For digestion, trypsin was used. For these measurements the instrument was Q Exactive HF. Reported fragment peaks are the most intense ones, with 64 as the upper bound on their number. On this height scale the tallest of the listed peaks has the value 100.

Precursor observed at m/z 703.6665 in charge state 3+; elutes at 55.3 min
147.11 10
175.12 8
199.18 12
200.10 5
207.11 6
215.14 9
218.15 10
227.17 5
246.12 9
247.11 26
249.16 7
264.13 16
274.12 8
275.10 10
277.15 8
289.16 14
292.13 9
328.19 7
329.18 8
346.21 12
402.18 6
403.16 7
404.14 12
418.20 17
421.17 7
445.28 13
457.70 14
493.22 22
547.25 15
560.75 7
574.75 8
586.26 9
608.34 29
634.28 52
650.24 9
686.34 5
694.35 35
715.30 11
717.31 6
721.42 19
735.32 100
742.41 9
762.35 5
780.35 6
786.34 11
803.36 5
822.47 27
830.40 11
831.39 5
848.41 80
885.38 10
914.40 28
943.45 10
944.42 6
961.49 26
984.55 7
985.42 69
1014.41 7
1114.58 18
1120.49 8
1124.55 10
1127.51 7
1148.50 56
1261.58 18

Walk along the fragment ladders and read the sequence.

Converting the precursor at m/z 703.6665 (3+) to neutral mass gives 2107.978 Da.

The y series is read from the C-terminus and starts from water plus a proton (19.018):
y1 175.12: +156.10 = R
y(n) 289.16: +114.04 = possibly N, or G + G
y(n) 418.20: +129.04 = E
y(n) 547.25: +129.05 = E
y(n) 634.28: +87.03 = S
y(n) 735.32: +101.04 = T
y(n) 848.41: +113.09 = L/I
y(n) 961.49: +113.08 = L/I
y(n) 1124.55: +163.06 = Y
Subtract the last y ion from the whole peptide (MH+): 984.43 = a gap (residues unknown)

Start at 1.007 (a proton) and follow the b series from the N-terminus:
b(n) 586.26: +585.25 = a gap (residues unknown)
b(n) 715.30: +129.04 = E
b(n) 786.34: +71.04 = A
b(n) 914.40: +128.06 = Q
b(n) 1148.50: +234.10 = a gap, perhaps A + Y, or F + S, or H + P
b(n) 1261.58: +113.08 = L/I

Between the cleavages of b 914.40 and y 1124.55, by the precursor mass: 71.04 = A

Putting the steps together: [gap 585.25]EAQAYLLTSEE[gap 114.04]R. This is not a full sequence. Any L could be I.

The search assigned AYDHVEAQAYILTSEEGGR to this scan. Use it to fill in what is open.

585.25: AYDHV, 585.255 by calculation
114.04: GG, 114.043 by calculation
Its calculated mass is 2107.981 Da, and the precursor gives 2107.978.

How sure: 99%
Marked peaks:
- 175.12: y1
- 199.18: int(IL-CO)
- 200.10: int(AQ)
- 207.11: a2
- 215.14: int(LT)
- 227.17: int(IL)
- 249.16: int(YI-CO)
- 277.15: int(YI)
- 289.16: y3
- 418.20: y4
- 457.70: b8²⁺
- 493.22: b9²⁺
- 547.25: y5
- 574.75: b10²⁺
- 586.26: b5
- 634.28: y6
- 715.30: b6
- 735.32: y7
- 786.34: b7
- 830.40: y8-H2O
- 831.39: y8-NH3
- 848.41: y8
- 914.40: b8
- 961.49: y9
- 1124.55: y10
- 1148.50: b10
- 1261.58: b11